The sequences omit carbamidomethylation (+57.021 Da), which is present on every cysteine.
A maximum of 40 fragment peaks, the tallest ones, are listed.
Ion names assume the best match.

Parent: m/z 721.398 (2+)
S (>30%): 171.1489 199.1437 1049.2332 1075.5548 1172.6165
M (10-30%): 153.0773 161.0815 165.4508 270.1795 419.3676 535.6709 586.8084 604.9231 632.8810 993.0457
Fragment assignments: 171.1489 (a2), 199.1437 (b2), 270.1795 (b3), 586.8084 (y11++), 1075.5548 (y10), 1172.6165 (y11)
Peptide matches:
1) VVAPSDLADSNLLK - 60%
Precursor neutral mass: 1440.781 Da

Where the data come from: The biological material was derived from Flavobacterium johnsoniae. Sample conditions: strain: CJ1827 (streptomycin-resistant derivative of ATCC 17061); material: cell lysate; medium: Casitone Yeast Extract (CYE); extract: anti-GFP co-immunoprecipitation after DSSO cross-linking. enzyme=trypsin. Data acquired on Q Exactive Plus. Multiply charged fragments may be listed at their singly charged m/z, since the data were charge-deconvoluted.